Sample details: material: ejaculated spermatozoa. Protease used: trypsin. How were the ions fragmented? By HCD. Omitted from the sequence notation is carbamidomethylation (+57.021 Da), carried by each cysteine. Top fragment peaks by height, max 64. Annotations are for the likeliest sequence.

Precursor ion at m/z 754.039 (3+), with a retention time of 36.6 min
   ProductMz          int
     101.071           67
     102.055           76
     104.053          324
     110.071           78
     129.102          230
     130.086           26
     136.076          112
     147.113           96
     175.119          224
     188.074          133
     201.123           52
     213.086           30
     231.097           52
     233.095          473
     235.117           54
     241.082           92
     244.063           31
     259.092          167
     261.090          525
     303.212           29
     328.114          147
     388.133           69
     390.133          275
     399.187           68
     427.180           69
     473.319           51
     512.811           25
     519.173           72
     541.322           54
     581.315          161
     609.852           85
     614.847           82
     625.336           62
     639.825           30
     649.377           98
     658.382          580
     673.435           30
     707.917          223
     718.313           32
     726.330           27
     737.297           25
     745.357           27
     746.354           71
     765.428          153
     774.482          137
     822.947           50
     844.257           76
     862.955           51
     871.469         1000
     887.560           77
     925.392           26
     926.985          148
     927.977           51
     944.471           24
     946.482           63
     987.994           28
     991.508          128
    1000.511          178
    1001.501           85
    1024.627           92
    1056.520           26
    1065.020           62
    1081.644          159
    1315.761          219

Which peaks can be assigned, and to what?
102.055 = Imm-E, 104.053 = Imm-M, 110.071 = Imm-H, 175.119 = y1, 201.123 = internal SL, 213.086 = internal PD, 231.097 = internal EE-CO, 233.095 = a2, 235.117 = internal PH, 241.082 = internal EE-H2O, 259.092 = internal EE, 261.090 = b2, 303.212 = y2, 328.114 = internal PDD, 388.133 = internal EEE, 390.133 = b3, 427.180 = internal PDDV, 473.319 = y4, 512.811 = y9(2+), 519.173 = b4, 541.322 = y10(2+), 609.852 = y11(2+), 649.377 = y12-H2O(2+), 658.382 = y12(2+), 673.435 = y6, 707.917 = y13(2+), 765.428 = y14(2+), 774.482 = y7, 822.947 = y15(2+), 862.955 = y16-NH3(2+), 871.469 = y16(2+), 887.560 = y8, 926.985 = y17-H2O(2+), 991.508 = y18-H2O(2+), 1000.511 = y18(2+), 1024.627 = y9, 1056.520 = y19-NH3(2+), 1065.020 = y19(2+), 1081.644 = y10, 1315.761 = y12

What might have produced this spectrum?
MEEEPDDVPHGHITSLAVKR
Est. probability: 99%

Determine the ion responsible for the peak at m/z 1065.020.
m/z 1065.020, ion y19(2+), the last 19 residues (EEEPDDVPHGHITSLAVKR), charge 2+.

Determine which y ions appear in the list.
y1, y2, y4, y6, y7, y8, y9, y10, y11, y12, y13, y14, y15, y16, y18 and y19.

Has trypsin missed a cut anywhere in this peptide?
1; cleavage was missed after K19.